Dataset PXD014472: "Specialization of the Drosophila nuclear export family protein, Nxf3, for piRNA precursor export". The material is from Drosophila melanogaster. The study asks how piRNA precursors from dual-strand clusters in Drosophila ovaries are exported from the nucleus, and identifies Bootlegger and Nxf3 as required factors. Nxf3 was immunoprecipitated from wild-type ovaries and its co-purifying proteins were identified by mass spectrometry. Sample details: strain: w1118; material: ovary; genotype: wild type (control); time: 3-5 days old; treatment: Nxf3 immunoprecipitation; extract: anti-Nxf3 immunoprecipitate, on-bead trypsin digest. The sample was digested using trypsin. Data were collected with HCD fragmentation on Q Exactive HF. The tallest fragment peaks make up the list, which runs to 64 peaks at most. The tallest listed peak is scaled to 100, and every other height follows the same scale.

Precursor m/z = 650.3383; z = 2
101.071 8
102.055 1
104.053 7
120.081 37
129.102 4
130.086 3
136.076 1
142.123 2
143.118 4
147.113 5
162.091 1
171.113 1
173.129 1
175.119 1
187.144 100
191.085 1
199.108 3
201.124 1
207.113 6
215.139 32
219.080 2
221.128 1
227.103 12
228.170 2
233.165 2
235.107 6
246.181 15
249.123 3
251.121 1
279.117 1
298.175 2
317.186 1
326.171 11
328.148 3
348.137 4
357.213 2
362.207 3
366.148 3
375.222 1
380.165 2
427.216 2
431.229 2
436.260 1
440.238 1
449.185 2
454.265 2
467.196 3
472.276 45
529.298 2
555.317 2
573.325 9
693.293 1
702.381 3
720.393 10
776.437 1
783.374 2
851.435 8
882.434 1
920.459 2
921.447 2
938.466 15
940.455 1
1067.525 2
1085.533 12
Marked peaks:
- y_1, 147.11
- y_2, 246.18
- y_3, 375.22
- y_4, 472.28
- y_5, 573.33
- y_6, 720.39
- y_7, 851.44
- y_8, 938.47
- y_9, 1085.53
- b_2, 215.14
- b_3, 362.21
- y_1-H2O, 129.10
- y_1-NH3, 130.09
- y_2-H2O, 228.17
- y_3-H2O, 357.21
- y_4-H2O, 454.27
- y_5-H2O, 555.32
- y_6-H2O, 702.38
- y_8-H2O, 920.46
- y_8-NH3, 921.45
- y_9-H2O, 1067.53
- b_4-H2O, 431.23
- a_2, 187.14
- int(TP-CO), 171.11
- int(SM-CO), 191.09
- int(TP), 199.11
- int(FS-CO), 207.11
- int(SM), 219.08
- int(FT-CO), 221.13
- int(PE), 227.10
- int(FS), 235.11
- int(FT), 249.12
- int(MF-CO), 251.12
- int(MF), 279.12
- int(PEV), 326.17
- int(TPE), 328.15
- int(FSM-H2O), 348.14
- int(FSM), 366.15
- int(MFT), 380.17
- int(TPEV), 427.22
- int(SMFT), 467.20
- Imm-E, 102.06
- Imm-M, 104.05
- Imm-F, 120.08
Interpretation: TLFSMFTPEVK (99%)
Mass error: +3.1 ppm | Intensity explained: 91% | Cleavages seen: 9 of 10 | Species: Drosophila melanogaster